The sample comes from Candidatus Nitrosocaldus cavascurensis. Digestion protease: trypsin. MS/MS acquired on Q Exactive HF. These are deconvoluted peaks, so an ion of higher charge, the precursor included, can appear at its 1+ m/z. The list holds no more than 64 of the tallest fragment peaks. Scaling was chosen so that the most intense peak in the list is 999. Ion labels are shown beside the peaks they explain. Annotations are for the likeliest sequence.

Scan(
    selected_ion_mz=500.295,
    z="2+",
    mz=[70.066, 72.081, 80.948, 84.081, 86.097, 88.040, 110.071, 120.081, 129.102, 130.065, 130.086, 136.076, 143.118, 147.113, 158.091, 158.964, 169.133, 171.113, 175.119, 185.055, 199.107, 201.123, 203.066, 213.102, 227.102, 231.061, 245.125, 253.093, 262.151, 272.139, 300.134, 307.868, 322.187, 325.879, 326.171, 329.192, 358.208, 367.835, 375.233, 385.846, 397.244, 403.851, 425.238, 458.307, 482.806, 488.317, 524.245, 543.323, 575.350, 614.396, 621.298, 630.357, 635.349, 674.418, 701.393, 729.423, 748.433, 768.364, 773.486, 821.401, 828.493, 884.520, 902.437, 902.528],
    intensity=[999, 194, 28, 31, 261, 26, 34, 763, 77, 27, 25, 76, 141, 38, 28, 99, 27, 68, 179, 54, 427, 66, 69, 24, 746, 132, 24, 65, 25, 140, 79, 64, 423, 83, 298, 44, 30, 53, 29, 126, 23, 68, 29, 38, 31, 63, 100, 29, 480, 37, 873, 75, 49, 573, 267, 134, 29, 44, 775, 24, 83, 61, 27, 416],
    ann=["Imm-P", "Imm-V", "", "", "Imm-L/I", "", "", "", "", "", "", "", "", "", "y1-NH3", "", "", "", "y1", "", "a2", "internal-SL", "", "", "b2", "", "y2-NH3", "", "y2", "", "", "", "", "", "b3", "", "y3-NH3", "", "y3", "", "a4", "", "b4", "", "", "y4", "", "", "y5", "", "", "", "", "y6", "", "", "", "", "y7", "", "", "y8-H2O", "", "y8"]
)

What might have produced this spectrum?
PEVVSLLSR, near certain